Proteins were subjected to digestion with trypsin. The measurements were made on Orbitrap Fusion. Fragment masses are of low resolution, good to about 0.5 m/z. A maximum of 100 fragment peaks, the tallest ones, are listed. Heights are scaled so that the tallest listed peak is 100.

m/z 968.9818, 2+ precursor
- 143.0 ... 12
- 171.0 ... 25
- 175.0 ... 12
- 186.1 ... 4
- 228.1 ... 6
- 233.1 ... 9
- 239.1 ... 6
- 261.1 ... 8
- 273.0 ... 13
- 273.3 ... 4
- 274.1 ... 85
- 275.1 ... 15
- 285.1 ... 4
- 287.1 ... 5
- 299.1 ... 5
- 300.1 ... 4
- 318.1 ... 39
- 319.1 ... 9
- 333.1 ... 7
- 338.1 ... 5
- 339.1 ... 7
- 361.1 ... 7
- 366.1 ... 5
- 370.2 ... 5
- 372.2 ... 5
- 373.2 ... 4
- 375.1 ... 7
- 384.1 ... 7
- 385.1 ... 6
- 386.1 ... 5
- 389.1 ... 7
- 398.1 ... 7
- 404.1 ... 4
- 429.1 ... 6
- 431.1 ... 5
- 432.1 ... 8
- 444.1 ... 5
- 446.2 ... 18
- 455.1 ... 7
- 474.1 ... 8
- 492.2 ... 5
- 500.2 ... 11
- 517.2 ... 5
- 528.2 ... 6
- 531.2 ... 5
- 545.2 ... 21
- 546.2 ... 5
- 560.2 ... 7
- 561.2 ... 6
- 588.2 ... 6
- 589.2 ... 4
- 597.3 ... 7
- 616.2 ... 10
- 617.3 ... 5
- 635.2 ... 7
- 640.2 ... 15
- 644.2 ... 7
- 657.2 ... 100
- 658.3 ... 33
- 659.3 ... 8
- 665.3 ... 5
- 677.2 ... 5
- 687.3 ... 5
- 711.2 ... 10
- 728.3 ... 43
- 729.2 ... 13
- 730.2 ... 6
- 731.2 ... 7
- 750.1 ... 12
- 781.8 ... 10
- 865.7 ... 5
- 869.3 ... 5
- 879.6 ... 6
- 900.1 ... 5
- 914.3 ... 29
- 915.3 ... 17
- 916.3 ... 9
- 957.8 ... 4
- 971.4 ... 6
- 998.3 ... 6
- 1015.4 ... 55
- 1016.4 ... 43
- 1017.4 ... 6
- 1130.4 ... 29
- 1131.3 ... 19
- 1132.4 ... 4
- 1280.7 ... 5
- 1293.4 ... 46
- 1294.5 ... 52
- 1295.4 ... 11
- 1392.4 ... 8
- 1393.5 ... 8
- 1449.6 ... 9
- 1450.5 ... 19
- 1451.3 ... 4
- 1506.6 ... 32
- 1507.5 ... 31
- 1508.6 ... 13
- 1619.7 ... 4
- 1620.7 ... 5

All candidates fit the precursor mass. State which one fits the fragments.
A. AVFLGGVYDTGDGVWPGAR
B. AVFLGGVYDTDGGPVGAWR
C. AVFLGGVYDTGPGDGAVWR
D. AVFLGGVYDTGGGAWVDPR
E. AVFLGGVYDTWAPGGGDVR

Selected: E, AVFLGGVYDTWAPGGGDVR. Matches (b and y ions) = 14 for A, 17 for B, 17 for C, 15 for D and 21 for E.

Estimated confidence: secure
Matched peaks: 143.0 is a2, 171.0 is b2, 175.0 is y1, 274.1 is y2, 318.1 is b3, 372.2 is y3-NH3, 389.1 is y3, 429.1 is y4-NH3, 431.1 is b4, 446.2 is y4, 517.2 is a6, 528.2 is b6-NH3, 545.2 is b6, 546.2 is b6 13C, 560.2 is y6, 616.2 is a7, 640.2 is y7-NH3, 644.2 is b7, 657.2 is y7, 658.3 is y7 13C, 711.2 is y8-NH3, 728.3 is y8, 729.2 is y8 13C, 914.3 is y9, 915.3 is y9 13C, 998.3 is y10-NH3, 1015.4 is y10, 1016.4 is y10 13C, 1130.4 is y11, 1131.3 is y11 13C, 1293.4 is y12, 1449.6 is y14, 1506.6 is y15, 1507.5 is y15 13C, 1619.7 is y16, 1620.7 is y16 13C